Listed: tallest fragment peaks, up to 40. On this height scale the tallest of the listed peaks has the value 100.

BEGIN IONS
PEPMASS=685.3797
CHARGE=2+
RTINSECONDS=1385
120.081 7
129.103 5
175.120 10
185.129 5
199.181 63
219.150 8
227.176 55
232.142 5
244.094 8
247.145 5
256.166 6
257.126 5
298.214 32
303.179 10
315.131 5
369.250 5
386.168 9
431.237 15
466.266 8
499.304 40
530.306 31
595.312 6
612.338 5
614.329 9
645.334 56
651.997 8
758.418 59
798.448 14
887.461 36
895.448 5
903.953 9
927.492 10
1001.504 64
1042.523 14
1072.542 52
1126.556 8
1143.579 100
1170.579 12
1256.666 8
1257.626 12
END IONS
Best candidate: ILAANEIDVQAGR
Conf.: secure, 99%
Mods: none
Formula: C58H100N18O20
Calculated mass: 1368.7361 Da
Error: +6.4 ppm
Explained intensity: 81%
Backbone bonds with an ion: 12 of 12
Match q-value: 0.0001
Protein: Gamma-glutamyl phosphate reductase (proA, A0A1M6FHS5)
Precursor neutral mass: 1368.745 Da
Marked peaks:
| m/z | ion |
|---|---|
| 1143.58 | y11 |
| 1001.50 | y9 |
| 199.18 | a2 |
| 758.42 | y7 |
| 645.33 | y6 |
| 227.18 | b2 |
| 1072.54 | y10 |
| 887.46 | y8 |
| 298.21 | b3 |
| 530.31 | y5 |
| 431.24 | y4 |
| 175.12 | y1 |
| 303.18 | y3 |
| 386.17 | internal-AANE |
| 244.09 | internal-NE |
| 1256.67 | y12 |
| 466.27 | b5-NH3 |
| 1126.56 | y11-NH3 |
| 595.31 | b6-NH3 |
| 256.17 | internal-LAA |
| 185.13 | internal-LA |
| 612.34 | b6 |
| 257.13 | internal-AAN |
| 315.13 | internal-ANE |
| 232.14 | y2 |
| 369.25 | b4 |

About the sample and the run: The analysed material came from Desulfofundulus sp. TPOSR. Proteins were digested with trypsin. Spectra from Orbitrap Exploris 480, fragmentation method HCD.